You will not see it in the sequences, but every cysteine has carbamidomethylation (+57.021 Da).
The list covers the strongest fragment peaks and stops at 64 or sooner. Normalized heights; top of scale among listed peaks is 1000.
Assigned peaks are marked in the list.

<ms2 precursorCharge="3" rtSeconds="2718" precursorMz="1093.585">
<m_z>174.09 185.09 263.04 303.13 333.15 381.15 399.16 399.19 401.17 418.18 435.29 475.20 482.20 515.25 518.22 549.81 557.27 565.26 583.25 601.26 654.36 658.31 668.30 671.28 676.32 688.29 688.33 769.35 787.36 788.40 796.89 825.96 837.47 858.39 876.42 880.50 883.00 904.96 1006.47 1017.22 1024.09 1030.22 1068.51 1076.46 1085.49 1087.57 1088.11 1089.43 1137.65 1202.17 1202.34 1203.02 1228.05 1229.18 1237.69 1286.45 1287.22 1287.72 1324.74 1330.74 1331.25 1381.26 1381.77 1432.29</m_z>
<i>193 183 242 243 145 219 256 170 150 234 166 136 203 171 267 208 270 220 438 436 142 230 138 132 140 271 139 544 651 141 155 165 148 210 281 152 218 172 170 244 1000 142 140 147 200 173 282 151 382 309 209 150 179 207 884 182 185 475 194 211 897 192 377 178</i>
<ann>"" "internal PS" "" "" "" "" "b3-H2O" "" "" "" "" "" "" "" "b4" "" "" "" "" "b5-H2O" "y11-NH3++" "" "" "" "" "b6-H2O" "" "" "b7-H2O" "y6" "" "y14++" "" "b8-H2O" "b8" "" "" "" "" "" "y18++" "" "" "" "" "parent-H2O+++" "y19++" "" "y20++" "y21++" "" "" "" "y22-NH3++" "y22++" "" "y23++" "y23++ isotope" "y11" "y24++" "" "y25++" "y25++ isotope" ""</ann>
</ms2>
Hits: {"ETWTTSVAEVQPSVLQVVNLPLVERPVCK": "90%"}
PTMs: only the fixed ones
Calculated monoisotopic mass: 3277.7380 Da
Matched intensity: 48%
Bond coverage: 11 of 28
Source protein: Prothrombin (F2, P00735)

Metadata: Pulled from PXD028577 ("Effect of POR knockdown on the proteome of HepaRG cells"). Sample: Homo sapiens. The sample: strain: HepaRG; material: differentiated HepaRG cells. Enzyme used for proteolysis: trypsin. The instrument in this experiment was 6550 iFunnel Q-TOF LC/MS.